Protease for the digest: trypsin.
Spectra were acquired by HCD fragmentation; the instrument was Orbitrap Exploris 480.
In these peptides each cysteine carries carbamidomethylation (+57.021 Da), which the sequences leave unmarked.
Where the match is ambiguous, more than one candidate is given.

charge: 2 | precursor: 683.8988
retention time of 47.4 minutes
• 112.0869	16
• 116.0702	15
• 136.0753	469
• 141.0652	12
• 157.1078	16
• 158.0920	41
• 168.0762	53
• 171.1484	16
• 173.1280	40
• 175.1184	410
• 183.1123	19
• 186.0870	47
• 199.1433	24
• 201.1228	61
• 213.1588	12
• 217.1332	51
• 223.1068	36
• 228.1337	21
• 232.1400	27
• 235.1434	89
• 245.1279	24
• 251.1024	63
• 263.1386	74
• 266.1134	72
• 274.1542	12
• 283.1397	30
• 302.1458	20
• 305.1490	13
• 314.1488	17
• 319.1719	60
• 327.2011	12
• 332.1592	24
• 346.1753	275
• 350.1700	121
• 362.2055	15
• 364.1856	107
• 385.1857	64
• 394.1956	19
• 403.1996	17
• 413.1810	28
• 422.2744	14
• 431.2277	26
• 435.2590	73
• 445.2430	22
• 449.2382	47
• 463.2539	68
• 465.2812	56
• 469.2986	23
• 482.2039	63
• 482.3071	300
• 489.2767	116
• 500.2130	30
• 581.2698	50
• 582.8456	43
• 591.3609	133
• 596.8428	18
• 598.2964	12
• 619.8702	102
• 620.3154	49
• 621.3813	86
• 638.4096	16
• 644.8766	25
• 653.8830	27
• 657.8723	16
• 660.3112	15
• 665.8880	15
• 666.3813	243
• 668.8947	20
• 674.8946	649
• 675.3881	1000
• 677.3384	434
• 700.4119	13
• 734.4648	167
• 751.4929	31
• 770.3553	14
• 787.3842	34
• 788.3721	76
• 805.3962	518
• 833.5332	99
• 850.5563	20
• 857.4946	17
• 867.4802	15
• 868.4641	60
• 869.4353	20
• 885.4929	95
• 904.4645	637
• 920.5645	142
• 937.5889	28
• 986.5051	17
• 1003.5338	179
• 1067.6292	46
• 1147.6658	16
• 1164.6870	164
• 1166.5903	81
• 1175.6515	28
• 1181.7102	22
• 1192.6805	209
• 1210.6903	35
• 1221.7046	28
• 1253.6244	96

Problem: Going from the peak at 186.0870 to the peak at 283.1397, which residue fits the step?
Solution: With a residue mass of 97.0528, proline (P) matches the gap of 97.0527.

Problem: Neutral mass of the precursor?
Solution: A neutral mass of 1365.783 Da follows from (m/z − 1.00728) × 2.

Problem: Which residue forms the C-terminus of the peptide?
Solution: Arginine (R)

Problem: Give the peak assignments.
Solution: 175.1184 y1 +R, 482.3071 y4 +PPL, 638.4096 y5 +R, 751.4929 y6 +I, 850.5563 y7 +V, 937.5889 y8 +S, 469.2986 y8++, 1181.7102 y10 +PF, 591.3609 y10++, 619.8702 y11++ +G, 186.0870 b2 +QG, 283.1397 b3 +P, 885.4929 b8, 1192.6805 b11 +PPL, 596.8428 b11++, 157.1078 y1-H2O, 465.2812 y4-NH3, 621.3813 y5-NH3, 734.4648 y6-NH3, 833.5332 y7-NH3, 920.5645 y8-NH3, 1067.6292 y9-NH3, 1164.6870 y10-NH3, 582.8456 y10-NH3++, 1221.7046 y11-NH3, 168.0762 b2-H2O, 266.1134 b3-NH3, 413.1810 b4-NH3, 500.2130 b5-NH3, 598.2964 b6-H2O, 867.4802 b8-H2O, 868.4641 b8-NH3, 1175.6515 b11-NH3, 158.0920 a2, 857.4946 a8, 674.8946 p-H2O++, 675.3881 p-NH3++, 213.1588 internal-VI, 217.1332 internal-PF-CO, 245.1279 internal-PF, 314.1488 internal-PFS-H2O, 332.1592 internal-PFS, 431.2277 internal-PFSV, 700.4119 internal-PFSVIR, 112.0869 imm R-NH3

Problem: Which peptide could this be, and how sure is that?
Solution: QGPFSVIRPPLR
Confidence: very strong
Alternative assignments: none close

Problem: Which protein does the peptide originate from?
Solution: Cruciferin BnC1 (BnC1, P33523, Brassica napus), residues 279 to 290 (not unique: other genes encoding it, 8).